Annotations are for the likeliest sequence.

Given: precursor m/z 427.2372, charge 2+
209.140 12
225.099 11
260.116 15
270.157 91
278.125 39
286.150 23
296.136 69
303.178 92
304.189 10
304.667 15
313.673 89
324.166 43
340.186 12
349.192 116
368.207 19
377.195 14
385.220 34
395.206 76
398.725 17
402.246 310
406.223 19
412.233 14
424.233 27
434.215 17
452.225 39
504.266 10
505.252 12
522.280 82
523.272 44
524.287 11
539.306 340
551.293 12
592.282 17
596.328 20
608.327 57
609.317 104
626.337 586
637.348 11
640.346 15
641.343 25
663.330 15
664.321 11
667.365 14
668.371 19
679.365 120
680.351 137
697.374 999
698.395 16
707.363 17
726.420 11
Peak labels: 225.099 (internal-SH), 270.157 (y4++), 278.125 (internal-ASH-H2O), 286.150 (y2-NH3), 296.136 (internal-ASH), 303.178 (y2), 304.667 (y5-H2O++), 313.673 (y5++), 324.166 (internal-SHV), 349.192 (y6++), 385.220 (y3-NH3), 395.206 (internal-VASH), 398.725 (y7++), 402.246 (y3), 424.233 (a5), 434.215 (b5-H2O), 452.225 (b5), 522.280 (y4-NH3), 539.306 (y4), 551.293 (b6), 608.327 (y5-H2O), 609.317 (y5-NH3), 626.337 (y5), 680.351 (y6-NH3), 697.374 (y6)
Sequences that fit:
1. GVASHVQR 99%
Chemical formula: C35H60N14O11 | Mass error: +3.8 ppm | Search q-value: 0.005 | Residues the ladder does not order: Q7-R8

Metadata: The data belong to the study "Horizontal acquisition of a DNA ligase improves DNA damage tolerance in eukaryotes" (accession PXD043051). Biological source: Adineta vaga. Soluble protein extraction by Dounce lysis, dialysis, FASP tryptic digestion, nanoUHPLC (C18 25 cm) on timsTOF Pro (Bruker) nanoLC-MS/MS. Sample details: material: whole animal soluble protein extract. Proteolysis was carried out with trypsin. Spectra from timsTOF Pro.